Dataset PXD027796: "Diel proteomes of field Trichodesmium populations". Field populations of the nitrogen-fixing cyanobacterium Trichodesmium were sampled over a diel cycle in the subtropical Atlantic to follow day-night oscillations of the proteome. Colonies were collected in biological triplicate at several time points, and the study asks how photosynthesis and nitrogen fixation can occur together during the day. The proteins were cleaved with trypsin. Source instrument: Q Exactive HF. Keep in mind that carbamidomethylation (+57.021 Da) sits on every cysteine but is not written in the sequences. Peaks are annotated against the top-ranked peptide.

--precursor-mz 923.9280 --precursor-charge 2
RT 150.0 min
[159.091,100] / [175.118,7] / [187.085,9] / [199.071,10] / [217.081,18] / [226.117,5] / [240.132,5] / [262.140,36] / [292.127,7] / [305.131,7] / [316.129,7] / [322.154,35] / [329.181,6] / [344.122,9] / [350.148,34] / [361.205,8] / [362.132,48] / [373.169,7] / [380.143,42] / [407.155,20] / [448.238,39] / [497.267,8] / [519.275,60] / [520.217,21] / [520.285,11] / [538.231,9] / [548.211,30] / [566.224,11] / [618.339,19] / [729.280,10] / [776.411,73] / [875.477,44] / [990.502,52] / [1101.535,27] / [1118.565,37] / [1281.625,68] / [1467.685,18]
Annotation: 262.140 [y(2)], 361.205 [y(3)], 448.238 [y(4)], 519.275 [y(5)], 618.339 [y(6)], 776.411 [y(8)], 875.477 [y(9)], 990.502 [y(10)], 1118.565 [y(11)], 1281.625 [y(12)], 1467.685 [y(13)], 217.081 [b(2)], 380.143 [b(3)], 566.224 [b(4)], 729.280 [b(5)], 1101.535 [y(11)-17], 199.071 [b(2)-18], 362.132 [b(3)-18], 548.211 [b(4)-18], 292.127 [int YQ], 322.154 [int YW-28], 329.181 [int GTVA], 350.148 [int YW], 373.169 [int DVGT], 407.155 [int YQD], 159.091 [imm. W]
Putative peptide: ESYWYQDVGTVASVDK (very strong, 99%)
Mods: none
Calculated monoisotopic mass: 1845.8421 Da
Intensity explained: 90%
Bond coverage: 12 of 15
Neutral mass: 1845.841 Da
Order not shown by the fragments: E1-S2, G9-T10, D15-K16